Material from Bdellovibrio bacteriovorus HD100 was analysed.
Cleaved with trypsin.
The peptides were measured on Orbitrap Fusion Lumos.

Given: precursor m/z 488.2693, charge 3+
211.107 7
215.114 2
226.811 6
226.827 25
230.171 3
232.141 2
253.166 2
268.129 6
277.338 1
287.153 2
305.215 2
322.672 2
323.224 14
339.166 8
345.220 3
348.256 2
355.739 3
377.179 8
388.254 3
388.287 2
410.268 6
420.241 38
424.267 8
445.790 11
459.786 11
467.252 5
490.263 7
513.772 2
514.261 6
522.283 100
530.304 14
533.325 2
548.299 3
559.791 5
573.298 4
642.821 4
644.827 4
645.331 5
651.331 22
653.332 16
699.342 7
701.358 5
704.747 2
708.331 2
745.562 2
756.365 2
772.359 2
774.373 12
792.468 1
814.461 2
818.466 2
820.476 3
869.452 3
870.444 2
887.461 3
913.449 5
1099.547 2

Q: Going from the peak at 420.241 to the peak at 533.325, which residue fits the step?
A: It works out to 113.084, which fits leucine or isoleucine (L/I) (residue mass 113.084).

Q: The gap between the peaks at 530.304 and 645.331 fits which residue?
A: Subtraction gives 115.027, which matches the residue mass of aspartate (D) (115.027).

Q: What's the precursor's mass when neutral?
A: From (m/z − 1.00728) × 3 we get 1461.786 Da.

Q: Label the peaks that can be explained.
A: 232.141: y2 | 345.220: y3 | 530.304: y5 | 645.331: y6 | 774.373: y7 | 522.283: y9^2 | 420.241: b1 | 533.325: b2 | 818.466: b4 | 467.252: b5^2 | 559.791: b7^2 | 215.114: y2-NH3 | 756.365: y7-H2O | 913.449: y8-NH3 | 513.772: y9-NH3^2 | 514.261: int(IRED) | 305.215: whole tag

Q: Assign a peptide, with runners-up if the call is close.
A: [TMTpro]-DIREDANLGR
Assignment confidence: 99%

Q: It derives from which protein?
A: Phytoene synthase (pys, Q6MMB1), residues 167 to 176.

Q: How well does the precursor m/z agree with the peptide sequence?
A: Theory gives m/z 488.2693; the error is then 0.0 ppm.